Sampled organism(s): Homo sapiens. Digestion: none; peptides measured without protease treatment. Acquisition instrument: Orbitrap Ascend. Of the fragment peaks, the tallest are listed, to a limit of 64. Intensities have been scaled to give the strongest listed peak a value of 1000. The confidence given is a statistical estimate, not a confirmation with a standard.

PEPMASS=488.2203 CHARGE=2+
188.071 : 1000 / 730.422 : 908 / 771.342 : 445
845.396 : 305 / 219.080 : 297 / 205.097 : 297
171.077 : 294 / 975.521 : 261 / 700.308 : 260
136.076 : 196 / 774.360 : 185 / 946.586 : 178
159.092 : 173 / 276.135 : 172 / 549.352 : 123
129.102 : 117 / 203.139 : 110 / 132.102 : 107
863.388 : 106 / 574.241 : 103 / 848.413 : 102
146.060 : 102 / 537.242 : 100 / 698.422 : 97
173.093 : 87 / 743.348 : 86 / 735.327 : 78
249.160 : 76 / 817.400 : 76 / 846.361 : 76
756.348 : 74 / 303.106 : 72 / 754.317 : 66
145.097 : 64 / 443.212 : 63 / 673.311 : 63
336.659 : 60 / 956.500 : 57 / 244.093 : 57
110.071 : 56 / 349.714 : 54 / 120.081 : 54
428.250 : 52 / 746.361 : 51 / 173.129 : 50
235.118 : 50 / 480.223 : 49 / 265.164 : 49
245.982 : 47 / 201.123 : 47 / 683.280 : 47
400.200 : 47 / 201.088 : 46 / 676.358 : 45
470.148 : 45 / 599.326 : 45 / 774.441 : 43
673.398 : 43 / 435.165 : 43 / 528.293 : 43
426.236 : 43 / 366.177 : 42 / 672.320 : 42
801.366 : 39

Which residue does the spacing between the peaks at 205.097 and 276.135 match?
The observed gap, 71.038, agrees with the residue mass of alanine (A), 71.037.

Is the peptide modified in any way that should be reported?
No, nothing to report.

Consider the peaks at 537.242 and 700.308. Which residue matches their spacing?
The residue matching the gap of 163.066 is tyrosine (Y), residue mass 163.063.

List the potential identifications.
VEHNGYAW 0.99

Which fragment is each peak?
110.071 -> imm H, 136.076 -> imm Y, 159.092 -> imm W, 201.123 -> a2, 205.097 -> y1, 276.135 -> y2, 366.177 -> b3, 480.223 -> b4, 537.242 -> b5, 683.280 -> b6-17, 700.308 -> b6, 743.348 -> a7, 754.317 -> b7-17, 771.342 -> b7
Likely also present: DMGNRVTAL, charge 2, m/z 488.75; its peaks: 132.102 -> y1, 203.139 -> y2, 574.241 -> b5, 673.311 -> b6, 673.398 -> y6, 730.422 -> y7, 774.360 -> b7, 845.396 -> b8